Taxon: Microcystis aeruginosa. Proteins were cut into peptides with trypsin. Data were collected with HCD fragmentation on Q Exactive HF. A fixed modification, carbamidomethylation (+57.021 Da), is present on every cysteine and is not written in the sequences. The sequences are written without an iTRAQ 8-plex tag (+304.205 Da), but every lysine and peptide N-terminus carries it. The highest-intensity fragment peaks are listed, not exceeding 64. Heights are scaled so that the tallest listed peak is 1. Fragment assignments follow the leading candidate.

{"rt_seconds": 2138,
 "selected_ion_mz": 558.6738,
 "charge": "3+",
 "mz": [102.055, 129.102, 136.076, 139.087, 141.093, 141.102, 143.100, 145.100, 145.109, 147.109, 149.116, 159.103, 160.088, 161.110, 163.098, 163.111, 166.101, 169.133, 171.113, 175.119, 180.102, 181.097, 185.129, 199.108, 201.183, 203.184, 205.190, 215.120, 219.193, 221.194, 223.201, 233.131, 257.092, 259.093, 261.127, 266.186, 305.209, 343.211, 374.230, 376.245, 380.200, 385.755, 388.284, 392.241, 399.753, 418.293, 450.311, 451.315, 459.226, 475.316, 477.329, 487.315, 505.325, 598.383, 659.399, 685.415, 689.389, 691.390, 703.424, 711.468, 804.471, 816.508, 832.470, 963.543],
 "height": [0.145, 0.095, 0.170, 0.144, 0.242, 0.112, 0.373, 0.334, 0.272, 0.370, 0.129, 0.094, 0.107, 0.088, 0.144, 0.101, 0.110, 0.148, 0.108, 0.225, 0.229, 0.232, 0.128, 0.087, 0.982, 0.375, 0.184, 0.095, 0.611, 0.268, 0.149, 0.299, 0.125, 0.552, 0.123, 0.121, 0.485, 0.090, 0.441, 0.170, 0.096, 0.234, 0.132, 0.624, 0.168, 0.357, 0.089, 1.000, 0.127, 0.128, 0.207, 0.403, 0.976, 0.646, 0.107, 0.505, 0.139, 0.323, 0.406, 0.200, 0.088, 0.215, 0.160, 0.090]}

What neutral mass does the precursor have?
1673.000 Da, where the mass equals 3 times (m/z − 1.00728).

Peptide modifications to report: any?
Yes, as follows: oxidation on M6.

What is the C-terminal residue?
Lysine, i.e. K.

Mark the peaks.
y1 +K 451.315; y2 +F 598.383; y3 +I 711.468; b1 +S 392.241; b2 +I 505.325; b4 +PT 703.424; b5 +L 816.508; b6 +M[Oxidation] 963.543; b2-18 487.315; b4-18 685.415; a2 477.329; int(PTLM[Oxidation]) 459.226; tag ion 305.209

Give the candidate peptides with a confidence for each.
SIPTLM[Oxidation]IFK
Posterior probability: 0.99

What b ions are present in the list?
b1, b2, b4, b5 and b6.